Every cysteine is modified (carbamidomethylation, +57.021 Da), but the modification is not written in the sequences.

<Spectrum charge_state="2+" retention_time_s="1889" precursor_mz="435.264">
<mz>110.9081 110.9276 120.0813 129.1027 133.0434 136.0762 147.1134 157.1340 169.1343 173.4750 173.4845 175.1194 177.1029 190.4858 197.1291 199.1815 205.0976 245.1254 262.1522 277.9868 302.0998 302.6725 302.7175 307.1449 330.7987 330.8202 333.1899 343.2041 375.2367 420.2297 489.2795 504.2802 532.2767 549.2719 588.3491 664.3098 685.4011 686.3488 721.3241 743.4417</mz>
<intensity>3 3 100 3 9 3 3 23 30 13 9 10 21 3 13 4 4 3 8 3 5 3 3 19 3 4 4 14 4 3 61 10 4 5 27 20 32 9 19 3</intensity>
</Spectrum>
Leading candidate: ALPVGVASR (prob. 99%)
Chemical formula: C38H68N12O11; Calculated monoisotopic mass: 868.5131 Da; Explained intensity: 35%; Bond coverage: 6 of 8; Source protein: Radical SAM domain protein (DVU_1432, Q72C52); Species: Nitratidesulfovibrio vulgaris; Stretches of unproven order: A1-L2, G5-V6
Fragment annotation: a2 157.1340, y1 175.1194, y2-NH3 245.1254, y2 262.1522, y3 333.1899, y7++ 343.2041, y5 489.2795, y6 588.3491, y7 685.4011

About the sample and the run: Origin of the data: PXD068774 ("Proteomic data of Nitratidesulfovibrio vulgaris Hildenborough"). The sample derives from Nitratidesulfovibrio vulgaris str. Hildenborough. Enzyme used for proteolysis: trypsin. Spectra were acquired by HCD fragmentation; the instrument was Orbitrap Fusion.